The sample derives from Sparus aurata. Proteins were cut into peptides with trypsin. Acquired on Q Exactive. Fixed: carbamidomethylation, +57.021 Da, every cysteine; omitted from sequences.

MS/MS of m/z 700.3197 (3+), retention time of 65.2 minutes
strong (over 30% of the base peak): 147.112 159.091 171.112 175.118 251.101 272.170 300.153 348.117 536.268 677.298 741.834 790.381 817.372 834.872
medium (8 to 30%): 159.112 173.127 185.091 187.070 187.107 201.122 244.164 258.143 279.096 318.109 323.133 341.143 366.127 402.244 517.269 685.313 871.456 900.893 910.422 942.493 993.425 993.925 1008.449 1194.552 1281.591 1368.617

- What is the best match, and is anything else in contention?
  LGEMWNSSSAEDKQPYEK (near certain)

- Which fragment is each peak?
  [(147.11, "y1"), (159.09, "W immonium"), (171.11, "b2"), (258.14, "y2-H2O"), (300.15, "b3"), (318.11, "internal GEM"), (517.27, "internal KQPY"), (536.27, "y4"), (741.83, "y13++"), (834.87, "y14++"), (993.43, "y17++"), (993.93, "y17++ M+1"), (1194.55, "y10"), (1281.59, "y11"), (1368.62, "y12")]